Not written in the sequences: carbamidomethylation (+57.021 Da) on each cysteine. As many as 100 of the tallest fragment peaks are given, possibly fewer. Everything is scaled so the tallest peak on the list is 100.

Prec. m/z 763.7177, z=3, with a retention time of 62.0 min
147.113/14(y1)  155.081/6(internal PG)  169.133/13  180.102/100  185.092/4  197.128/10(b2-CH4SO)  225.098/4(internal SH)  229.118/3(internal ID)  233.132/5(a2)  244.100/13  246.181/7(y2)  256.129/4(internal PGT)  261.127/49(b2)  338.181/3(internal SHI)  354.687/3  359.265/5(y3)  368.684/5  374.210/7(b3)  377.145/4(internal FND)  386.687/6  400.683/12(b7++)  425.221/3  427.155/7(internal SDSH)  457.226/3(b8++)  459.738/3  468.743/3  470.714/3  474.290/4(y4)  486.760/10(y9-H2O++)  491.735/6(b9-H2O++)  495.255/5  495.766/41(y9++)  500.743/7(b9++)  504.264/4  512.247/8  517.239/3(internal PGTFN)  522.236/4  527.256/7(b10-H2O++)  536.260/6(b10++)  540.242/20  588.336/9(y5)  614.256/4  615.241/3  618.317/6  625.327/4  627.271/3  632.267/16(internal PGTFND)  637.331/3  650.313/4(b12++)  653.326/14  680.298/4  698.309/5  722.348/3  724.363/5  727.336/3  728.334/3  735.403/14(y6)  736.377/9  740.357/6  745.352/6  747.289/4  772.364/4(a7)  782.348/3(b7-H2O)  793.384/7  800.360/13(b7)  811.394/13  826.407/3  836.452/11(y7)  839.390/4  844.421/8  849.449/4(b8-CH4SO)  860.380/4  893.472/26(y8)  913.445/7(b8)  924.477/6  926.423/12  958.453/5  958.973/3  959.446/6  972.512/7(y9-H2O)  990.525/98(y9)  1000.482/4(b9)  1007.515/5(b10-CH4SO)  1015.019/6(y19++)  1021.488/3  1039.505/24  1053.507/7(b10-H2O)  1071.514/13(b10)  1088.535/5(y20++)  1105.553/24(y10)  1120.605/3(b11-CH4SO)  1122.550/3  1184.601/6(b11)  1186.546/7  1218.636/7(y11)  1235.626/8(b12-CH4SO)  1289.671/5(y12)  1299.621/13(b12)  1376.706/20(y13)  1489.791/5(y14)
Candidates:
  LM(+15.99)LSDSHISAIDPGTFNDLVK: 0.99
Modifications: oxidation on M2
Elemental formula: C100H161N25O34S
Calculated mass: 2288.1358 Da
Precursor error: -2.0 ppm
Intensity explained: 60%
Cleavages seen: 17 of 20
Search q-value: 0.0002
Source protein: Platelet glycoprotein V (Gp5, Q9QZU3)
Protein positions: 79-99
Species: Mus musculus
Neutral mass: 2288.131 Da
Order not shown by the fragments: S4-H7

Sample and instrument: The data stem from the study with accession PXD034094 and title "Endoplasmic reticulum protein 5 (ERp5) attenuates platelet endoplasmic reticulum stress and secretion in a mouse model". Species sampled: Mus musculus. Conditions of this sample: genotype: wild type; material: platelet releasate; treatment: thrombin 0.5 U/ml; time: 5 min; sex: male. Proteins were subjected to digestion with trypsin. How were the spectra acquired? On Q Exactive HF, using HCD.